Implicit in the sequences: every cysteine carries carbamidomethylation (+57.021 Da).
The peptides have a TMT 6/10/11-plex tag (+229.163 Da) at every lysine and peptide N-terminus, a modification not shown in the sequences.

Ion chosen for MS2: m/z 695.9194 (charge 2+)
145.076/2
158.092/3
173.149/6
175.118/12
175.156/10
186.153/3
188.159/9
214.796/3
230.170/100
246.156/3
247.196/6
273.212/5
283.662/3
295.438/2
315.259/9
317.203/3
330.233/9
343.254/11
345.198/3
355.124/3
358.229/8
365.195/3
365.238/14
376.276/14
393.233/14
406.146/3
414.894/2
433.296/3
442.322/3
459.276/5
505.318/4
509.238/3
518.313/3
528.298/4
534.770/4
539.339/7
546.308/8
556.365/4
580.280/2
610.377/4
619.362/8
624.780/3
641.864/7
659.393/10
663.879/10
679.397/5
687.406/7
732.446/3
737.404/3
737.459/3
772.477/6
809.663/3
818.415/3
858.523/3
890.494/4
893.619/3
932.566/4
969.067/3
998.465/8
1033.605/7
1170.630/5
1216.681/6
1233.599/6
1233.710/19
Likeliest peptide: QTSLLNEK
Confidence: firm
Competing matches: nothing close
Modified residues: only the fixed ones | Molecular formula: C55[13C]8H109N13[15N]2O19 | Calculated monoisotopic mass: 1389.8233 Da | Precursor mass error: +0.7 ppm | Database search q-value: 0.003 | Protein: Myoferlin (Myof, Q69ZN7) | Protein positions: 103-110 | Organism: Mus musculus
Ion assignments: intact tag = 230.170; a(1) = 330.233; b(1) = 358.229; y(1) = 376.276; b(2) = 459.276; y(2) = 505.318; a(3) = 518.313; b(3)-H2O = 528.298; b(3) = 546.308; y(3) = 619.362; b(4) = 659.393; parent-NH3++ = 687.406; y(4) = 732.446; b(5) = 772.477; y(6) = 932.566; y(7) = 1033.605

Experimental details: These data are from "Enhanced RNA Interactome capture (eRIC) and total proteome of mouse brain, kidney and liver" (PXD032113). The sample was sourced from Mus musculus. Organ cryosections UV-crosslinked (254 nm) or not, lysed, poly(A) RNPs captured on LNA2.T beads and RNase-eluted; SP3 digestion, TMT10plex labelling, high-pH fractionation; nano-LC C18 on Orbitrap Fusion Lumos, positive DDA. Conditions of this sample: strain: C57BL/6J; genotype: wild type. The peptides result from digestion with trypsin. MS instrument: Orbitrap Fusion Lumos.